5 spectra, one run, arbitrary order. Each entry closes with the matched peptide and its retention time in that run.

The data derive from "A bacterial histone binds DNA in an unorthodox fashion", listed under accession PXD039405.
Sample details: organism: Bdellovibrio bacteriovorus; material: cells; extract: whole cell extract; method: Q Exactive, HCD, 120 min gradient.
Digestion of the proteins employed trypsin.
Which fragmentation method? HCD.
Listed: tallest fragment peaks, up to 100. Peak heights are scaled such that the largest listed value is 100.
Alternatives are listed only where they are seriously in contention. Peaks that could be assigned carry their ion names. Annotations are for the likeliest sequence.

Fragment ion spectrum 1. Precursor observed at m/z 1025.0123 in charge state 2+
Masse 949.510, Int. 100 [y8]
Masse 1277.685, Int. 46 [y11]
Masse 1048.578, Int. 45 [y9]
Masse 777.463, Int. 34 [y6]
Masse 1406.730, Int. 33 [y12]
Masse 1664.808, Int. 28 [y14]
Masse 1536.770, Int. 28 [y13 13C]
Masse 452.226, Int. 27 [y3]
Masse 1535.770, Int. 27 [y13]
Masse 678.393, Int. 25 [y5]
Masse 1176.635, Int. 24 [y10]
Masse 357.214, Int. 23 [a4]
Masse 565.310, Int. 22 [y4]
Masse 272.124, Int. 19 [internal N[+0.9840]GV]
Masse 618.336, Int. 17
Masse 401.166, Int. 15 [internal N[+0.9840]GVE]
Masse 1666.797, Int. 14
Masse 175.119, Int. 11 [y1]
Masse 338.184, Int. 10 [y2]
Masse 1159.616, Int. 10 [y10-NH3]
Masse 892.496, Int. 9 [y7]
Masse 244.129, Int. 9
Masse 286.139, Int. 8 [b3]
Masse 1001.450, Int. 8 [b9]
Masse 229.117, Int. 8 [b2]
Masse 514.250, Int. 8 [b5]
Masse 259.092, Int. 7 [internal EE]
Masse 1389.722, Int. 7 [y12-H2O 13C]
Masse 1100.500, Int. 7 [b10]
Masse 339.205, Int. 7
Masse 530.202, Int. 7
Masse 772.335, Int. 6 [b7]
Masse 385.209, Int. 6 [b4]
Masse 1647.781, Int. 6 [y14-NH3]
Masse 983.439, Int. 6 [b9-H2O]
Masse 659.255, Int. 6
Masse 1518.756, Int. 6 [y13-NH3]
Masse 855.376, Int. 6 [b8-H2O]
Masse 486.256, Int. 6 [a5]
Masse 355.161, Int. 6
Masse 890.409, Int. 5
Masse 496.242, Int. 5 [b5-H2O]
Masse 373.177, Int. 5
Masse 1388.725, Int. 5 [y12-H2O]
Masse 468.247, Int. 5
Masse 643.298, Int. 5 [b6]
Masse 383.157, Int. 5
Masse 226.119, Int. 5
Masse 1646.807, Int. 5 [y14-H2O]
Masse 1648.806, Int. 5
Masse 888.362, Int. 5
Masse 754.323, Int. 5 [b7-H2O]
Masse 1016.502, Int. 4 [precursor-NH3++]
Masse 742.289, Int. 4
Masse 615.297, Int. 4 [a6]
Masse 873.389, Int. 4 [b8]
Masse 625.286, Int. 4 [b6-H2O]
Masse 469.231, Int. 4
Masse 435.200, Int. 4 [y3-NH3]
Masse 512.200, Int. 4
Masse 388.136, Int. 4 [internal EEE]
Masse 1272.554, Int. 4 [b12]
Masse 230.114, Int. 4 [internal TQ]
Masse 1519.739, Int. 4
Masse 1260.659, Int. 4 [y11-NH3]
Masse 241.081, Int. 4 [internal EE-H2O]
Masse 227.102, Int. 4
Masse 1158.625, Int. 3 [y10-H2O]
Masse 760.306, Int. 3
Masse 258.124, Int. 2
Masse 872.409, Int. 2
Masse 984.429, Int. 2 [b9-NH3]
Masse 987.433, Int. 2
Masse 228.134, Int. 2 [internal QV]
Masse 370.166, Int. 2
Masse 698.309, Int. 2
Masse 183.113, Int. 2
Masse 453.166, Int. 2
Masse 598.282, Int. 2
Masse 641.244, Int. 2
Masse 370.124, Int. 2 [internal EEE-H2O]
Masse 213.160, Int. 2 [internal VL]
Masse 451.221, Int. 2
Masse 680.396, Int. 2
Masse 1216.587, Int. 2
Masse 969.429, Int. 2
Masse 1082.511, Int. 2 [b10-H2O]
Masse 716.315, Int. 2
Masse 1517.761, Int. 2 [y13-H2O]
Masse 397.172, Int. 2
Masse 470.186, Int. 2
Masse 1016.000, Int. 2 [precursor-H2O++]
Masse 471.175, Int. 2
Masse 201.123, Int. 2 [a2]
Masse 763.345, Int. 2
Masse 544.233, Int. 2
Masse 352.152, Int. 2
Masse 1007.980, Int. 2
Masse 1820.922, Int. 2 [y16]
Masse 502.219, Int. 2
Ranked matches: {"LN[+0.9840]GVEEETQVGDVLLNYR": 0.98}
RT (min): 128.1

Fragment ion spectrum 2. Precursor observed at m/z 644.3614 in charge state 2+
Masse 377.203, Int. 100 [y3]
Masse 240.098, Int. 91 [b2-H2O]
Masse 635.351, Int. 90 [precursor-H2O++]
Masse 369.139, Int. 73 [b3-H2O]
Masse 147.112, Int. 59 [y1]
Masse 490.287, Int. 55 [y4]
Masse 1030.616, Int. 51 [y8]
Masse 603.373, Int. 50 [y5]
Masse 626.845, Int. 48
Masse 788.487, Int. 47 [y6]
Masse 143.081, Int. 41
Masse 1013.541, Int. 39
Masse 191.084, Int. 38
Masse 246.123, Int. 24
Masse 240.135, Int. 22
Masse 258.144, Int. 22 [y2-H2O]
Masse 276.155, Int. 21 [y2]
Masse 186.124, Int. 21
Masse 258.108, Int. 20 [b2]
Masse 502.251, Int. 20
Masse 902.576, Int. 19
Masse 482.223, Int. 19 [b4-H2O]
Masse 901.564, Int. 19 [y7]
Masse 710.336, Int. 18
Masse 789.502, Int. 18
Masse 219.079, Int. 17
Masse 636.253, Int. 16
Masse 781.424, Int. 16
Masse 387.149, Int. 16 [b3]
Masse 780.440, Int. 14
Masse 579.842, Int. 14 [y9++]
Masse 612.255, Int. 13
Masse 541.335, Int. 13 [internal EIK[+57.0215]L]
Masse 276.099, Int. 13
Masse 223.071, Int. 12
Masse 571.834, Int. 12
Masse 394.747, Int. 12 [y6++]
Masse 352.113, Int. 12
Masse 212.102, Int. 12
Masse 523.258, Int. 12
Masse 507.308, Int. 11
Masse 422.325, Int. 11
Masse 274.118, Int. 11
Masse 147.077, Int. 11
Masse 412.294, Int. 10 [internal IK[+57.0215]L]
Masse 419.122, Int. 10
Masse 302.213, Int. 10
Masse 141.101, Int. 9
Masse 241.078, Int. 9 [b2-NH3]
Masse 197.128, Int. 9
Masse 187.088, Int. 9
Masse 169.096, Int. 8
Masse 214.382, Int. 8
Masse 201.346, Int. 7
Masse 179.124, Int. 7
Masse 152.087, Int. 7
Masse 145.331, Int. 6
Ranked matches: {"EQEIK[+57.0215]LITEK": 0.90}
RT (min): 62.8

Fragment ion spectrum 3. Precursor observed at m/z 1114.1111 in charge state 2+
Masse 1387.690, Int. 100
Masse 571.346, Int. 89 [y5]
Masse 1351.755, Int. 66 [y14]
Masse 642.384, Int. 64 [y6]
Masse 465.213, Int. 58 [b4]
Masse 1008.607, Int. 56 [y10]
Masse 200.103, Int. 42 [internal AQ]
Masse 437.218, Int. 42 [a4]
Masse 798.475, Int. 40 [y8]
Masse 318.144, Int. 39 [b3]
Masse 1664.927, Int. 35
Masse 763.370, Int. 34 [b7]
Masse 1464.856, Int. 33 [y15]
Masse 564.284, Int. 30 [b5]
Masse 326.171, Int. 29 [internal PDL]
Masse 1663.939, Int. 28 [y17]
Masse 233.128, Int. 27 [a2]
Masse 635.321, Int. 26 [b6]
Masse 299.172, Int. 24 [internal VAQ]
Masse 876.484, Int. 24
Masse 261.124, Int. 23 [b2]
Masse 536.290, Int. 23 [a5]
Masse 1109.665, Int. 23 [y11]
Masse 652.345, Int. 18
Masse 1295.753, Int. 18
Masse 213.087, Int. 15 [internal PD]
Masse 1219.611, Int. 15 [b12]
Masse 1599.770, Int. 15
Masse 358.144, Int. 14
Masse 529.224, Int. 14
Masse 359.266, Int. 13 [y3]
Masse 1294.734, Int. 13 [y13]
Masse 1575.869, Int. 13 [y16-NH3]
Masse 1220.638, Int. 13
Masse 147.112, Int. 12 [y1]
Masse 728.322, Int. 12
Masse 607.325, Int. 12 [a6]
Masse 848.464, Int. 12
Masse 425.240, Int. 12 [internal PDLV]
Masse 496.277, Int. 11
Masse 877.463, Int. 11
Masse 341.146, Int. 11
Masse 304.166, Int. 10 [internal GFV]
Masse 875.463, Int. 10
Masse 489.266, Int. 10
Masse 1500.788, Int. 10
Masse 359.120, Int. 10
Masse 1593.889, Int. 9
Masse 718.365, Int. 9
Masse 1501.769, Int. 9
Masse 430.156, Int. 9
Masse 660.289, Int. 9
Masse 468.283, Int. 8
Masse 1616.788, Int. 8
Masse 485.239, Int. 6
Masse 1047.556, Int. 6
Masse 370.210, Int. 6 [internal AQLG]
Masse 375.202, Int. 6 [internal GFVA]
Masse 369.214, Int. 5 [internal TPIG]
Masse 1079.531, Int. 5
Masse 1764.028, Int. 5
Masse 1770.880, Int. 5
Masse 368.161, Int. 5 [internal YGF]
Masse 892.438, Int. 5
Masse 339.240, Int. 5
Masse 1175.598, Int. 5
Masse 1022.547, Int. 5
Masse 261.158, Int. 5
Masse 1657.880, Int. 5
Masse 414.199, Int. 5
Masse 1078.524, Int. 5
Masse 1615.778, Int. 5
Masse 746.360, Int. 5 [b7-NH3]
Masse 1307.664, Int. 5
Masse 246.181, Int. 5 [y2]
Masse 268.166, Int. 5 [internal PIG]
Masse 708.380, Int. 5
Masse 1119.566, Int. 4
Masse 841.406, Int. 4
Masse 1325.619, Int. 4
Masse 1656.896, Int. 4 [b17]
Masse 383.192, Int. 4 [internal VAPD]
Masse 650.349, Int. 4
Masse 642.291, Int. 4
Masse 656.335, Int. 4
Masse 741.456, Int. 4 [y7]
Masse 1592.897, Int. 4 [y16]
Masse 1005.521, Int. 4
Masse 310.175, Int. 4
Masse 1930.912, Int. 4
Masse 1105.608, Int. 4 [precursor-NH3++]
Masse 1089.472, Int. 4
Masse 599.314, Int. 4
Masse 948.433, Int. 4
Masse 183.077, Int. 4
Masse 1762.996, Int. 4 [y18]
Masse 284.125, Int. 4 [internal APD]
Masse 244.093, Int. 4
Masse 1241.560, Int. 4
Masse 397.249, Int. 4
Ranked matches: {"PYGFVAQLGGQTPIGVAPDLVK": 0.99}
RT (min): 129.0

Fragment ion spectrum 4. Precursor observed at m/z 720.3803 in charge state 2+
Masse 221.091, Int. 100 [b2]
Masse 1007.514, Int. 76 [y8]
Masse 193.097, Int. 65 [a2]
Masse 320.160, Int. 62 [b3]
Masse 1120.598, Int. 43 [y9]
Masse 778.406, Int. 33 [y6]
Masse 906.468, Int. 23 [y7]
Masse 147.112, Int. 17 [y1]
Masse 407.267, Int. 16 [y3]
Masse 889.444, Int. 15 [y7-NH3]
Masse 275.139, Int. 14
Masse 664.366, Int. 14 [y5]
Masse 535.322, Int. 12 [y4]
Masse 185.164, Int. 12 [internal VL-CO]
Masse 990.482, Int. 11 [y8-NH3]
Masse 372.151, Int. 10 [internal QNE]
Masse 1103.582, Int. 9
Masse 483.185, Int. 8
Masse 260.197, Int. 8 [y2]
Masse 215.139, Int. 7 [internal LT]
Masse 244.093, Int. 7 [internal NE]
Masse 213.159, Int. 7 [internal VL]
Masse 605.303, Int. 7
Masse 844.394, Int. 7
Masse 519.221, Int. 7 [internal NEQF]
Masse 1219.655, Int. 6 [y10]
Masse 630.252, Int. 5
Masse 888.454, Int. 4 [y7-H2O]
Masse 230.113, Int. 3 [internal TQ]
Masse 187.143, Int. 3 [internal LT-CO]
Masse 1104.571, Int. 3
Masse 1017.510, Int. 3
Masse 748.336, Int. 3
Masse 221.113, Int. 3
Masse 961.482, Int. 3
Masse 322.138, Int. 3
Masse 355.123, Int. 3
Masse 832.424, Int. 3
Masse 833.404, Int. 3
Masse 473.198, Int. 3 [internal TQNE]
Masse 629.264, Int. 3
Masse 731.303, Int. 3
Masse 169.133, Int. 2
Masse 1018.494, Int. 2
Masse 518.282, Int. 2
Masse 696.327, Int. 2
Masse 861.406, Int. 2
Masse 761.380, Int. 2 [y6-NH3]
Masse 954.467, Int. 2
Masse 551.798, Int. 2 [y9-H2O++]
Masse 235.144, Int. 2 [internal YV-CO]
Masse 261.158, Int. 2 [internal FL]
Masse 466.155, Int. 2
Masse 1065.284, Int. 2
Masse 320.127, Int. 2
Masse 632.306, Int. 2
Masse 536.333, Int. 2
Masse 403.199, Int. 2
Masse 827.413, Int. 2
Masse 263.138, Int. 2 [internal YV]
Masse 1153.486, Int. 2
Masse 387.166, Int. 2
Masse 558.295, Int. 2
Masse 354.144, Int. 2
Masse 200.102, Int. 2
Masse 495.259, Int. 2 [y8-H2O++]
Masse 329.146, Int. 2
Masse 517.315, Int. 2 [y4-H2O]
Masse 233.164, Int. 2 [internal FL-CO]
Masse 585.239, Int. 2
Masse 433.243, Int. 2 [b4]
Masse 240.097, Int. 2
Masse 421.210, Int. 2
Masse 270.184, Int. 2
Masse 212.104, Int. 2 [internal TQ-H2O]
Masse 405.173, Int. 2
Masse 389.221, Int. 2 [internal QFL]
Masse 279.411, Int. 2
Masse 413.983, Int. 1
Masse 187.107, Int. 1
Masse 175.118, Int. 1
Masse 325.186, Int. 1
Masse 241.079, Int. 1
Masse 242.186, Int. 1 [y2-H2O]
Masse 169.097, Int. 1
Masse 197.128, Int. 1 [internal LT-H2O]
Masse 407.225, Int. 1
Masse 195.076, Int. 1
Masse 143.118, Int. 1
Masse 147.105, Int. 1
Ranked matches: {"GYVLTQNEQFLK": 0.99}
RT (min): 99.1

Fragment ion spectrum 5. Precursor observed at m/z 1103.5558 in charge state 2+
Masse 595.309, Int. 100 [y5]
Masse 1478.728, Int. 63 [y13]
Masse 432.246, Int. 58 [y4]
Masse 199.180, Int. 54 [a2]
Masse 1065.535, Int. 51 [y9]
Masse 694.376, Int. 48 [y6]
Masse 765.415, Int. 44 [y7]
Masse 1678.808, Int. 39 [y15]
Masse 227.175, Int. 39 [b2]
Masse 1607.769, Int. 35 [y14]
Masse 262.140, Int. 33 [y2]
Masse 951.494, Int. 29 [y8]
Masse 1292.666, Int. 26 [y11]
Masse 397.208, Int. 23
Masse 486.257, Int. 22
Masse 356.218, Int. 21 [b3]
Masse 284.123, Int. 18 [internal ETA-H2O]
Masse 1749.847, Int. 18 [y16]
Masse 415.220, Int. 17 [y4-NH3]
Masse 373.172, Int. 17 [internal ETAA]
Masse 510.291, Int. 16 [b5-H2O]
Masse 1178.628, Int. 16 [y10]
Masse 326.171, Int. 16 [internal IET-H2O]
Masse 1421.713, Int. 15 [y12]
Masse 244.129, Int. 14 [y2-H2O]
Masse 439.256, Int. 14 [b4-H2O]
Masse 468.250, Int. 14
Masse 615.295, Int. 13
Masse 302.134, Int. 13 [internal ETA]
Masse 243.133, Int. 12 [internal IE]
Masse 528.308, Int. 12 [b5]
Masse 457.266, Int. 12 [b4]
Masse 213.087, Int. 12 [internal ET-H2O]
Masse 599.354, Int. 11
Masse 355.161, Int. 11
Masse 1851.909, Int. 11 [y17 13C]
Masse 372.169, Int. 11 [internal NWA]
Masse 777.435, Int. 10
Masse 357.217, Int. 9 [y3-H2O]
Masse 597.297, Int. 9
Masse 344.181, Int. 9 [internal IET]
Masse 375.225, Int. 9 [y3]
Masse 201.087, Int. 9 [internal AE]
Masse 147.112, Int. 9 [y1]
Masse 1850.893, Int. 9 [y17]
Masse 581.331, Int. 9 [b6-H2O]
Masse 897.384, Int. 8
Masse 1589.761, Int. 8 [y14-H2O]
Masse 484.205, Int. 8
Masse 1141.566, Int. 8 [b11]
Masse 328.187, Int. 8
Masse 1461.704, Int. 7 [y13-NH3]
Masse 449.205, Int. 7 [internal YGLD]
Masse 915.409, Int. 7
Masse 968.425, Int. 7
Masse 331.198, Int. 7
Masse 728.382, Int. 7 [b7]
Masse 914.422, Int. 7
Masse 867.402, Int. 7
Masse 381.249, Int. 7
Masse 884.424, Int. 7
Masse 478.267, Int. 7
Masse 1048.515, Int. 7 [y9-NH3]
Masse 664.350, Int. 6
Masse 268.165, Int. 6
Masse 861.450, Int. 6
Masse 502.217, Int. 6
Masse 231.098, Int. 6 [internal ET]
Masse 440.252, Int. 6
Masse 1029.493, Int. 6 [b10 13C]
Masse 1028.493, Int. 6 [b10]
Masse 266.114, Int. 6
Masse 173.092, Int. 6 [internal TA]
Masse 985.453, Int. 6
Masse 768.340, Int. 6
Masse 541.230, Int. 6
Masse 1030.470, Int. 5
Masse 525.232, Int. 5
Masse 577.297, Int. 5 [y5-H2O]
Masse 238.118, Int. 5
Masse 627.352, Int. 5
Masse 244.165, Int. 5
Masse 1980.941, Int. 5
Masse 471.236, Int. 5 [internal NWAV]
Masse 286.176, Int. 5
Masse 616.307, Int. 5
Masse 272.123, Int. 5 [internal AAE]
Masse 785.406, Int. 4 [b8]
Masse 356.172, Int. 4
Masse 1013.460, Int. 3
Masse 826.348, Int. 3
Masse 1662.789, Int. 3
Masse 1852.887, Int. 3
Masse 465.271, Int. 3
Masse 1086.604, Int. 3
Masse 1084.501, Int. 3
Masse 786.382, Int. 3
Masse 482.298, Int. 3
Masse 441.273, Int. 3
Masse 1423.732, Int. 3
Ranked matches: {"IIETAAEGENINWAVYGLDK": 0.99}
RT (min): 125.0